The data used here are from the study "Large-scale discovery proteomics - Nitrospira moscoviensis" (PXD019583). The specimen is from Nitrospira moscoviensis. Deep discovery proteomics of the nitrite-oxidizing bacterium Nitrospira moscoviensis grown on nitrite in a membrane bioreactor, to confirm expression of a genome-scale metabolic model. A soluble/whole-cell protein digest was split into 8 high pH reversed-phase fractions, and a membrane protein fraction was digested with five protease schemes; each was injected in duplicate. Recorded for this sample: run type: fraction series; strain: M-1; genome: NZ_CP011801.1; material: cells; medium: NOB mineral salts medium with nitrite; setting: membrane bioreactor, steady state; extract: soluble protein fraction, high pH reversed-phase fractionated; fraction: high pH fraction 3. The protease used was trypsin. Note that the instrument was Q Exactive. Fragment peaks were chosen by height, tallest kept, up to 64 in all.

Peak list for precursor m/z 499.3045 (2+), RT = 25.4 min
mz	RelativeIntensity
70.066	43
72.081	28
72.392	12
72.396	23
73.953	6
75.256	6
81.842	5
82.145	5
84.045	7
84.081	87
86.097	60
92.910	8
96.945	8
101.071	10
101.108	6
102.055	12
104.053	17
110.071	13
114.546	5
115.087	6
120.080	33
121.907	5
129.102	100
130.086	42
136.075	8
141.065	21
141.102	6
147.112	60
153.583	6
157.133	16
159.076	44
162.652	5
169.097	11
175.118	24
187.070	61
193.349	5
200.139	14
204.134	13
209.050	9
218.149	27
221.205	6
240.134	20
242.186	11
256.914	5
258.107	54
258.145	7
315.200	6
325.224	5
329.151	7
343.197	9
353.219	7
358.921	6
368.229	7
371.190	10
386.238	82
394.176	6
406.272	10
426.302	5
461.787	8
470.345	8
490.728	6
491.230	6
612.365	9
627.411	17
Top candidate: GEALKIPAAK
How sure: very high
Mods: none | Chemical formula: C45H80N12O13 | Bonds covered: 6 of 9 | Source protein: HU, DNA-binding transcriptional regulator, beta subunit (hupB, A0A0K2G735) | Location: 66-75 | Species: Nitrospira moscoviensis | Measured neutral mass: 996.594 Da | Peptide ends: one end was not made by the enzyme
Fragment annotation:
* 147.112 = y1 +K
* 218.149 = y2 +A
* 386.238 = y4 +PA
* 627.411 = y6 +KI
* 406.272 = y8 2+ +AL
* 187.070 = b2 +GE
* 258.107 = b3 +A
* 371.190 = b4 +L
* 612.365 = b6 +KI
* 129.102 = y1-H2O
* 130.086 = y1-NH3
* 200.139 = y2-H2O
* 368.229 = y4-H2O
* 461.787 = y9-H2O 2+
* 159.076 = a2
* 343.197 = a4
* 141.102 = int. PA-CO
* 169.097 = int. PA
* 240.134 = int. PAA
* 242.186 = int. LK
* 353.219 = int. IPAA
* 426.302 = int. ALKI
* 70.066 = P immonium
* 84.045 = E-H2O immonium
* 84.081 = K-NH3 immonium
* 86.097 = L/I immonium
* 101.108 = K immonium
* 102.055 = E immonium